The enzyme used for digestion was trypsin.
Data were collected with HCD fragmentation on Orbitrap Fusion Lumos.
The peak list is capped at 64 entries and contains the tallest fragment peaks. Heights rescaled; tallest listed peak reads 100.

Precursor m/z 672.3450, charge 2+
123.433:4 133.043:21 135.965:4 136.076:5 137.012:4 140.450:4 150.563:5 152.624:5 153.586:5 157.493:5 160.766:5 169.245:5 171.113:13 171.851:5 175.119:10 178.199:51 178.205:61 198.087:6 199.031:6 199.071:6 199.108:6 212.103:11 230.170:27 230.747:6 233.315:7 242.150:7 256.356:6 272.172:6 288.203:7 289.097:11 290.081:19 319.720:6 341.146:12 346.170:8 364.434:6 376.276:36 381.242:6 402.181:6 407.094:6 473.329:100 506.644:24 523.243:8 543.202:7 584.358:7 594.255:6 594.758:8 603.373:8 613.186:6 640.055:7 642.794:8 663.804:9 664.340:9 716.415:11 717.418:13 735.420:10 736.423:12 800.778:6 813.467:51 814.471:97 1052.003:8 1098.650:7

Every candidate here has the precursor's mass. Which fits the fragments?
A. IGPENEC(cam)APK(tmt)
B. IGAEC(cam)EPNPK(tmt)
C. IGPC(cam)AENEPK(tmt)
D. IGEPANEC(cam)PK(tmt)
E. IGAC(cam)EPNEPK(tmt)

IGAC(cam)EPNEPK(tmt), choice E. Count of matched b and y ions: 3 for A, 5 for B, 4 for C, 3 for D and 7 for E.

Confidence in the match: firm, 99%
Fragment ions: 376.28 -> y1+; 473.33 -> y2+; 716.42 -> y4+; 813.47 -> y5+; 171.11 -> b2+; 242.15 -> b3+; 402.18 -> b4+; 584.36 -> y3-H2O+; 289.10 -> int(GAC(cam)); 341.15 -> int(EPN); 133.04 -> Imm-C(cam); 230.17 -> whole tag